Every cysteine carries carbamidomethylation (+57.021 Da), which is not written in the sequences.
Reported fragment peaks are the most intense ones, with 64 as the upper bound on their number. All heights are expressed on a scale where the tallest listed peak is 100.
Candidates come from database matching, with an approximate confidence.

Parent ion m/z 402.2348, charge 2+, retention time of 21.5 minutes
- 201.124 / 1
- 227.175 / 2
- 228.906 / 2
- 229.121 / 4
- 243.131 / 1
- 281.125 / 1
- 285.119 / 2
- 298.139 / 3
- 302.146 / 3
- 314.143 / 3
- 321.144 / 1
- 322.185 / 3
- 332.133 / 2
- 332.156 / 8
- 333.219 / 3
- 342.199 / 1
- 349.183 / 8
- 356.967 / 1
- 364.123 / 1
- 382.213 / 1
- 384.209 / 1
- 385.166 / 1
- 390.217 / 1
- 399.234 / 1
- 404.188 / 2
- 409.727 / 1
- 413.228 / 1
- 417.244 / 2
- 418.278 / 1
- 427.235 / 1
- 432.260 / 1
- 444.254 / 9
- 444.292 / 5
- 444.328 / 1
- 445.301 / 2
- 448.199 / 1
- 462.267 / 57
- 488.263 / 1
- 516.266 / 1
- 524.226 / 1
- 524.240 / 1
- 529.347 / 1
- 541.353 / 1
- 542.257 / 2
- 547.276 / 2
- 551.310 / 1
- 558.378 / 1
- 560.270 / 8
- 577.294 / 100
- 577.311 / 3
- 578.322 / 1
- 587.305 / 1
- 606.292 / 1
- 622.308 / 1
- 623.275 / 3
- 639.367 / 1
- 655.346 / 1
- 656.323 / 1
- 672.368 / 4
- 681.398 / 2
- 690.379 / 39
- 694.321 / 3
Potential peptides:
  IIDLSSR [95%]
Modifications: none | Calculated mass: 802.4549 Da | Mass error: +0.2 ppm | Explained intensity: 74% | Backbone bonds with an ion: 4 of 6 | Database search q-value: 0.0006 | From protein: Hypothetical lipoprotein (BruAb1_1361, Q57CE2) | Location: 70-76 | Residues the ladder does not order: S5-R7
Peaks accounted for: 349.183 -> y3 | 462.267 -> y4 | 577.294 -> y5 | 690.379 -> y6 | 227.175 -> b2 | 342.199 -> b3 | 332.156 -> y3-NH3 | 444.254 -> y4-H2O | 560.270 -> y5-NH3 | 672.368 -> y6-H2O | 201.124 -> LS internal | 229.121 -> ID internal

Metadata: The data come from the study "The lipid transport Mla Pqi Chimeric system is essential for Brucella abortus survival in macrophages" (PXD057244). The origin of the sample is Brucella abortus. Sample conditions: material: cell lysate; extract: Strep-tag affinity pull-down of MpcA (MagStrep XT beads). Digestion was done with trypsin. Which instrument? timsTOF Pro.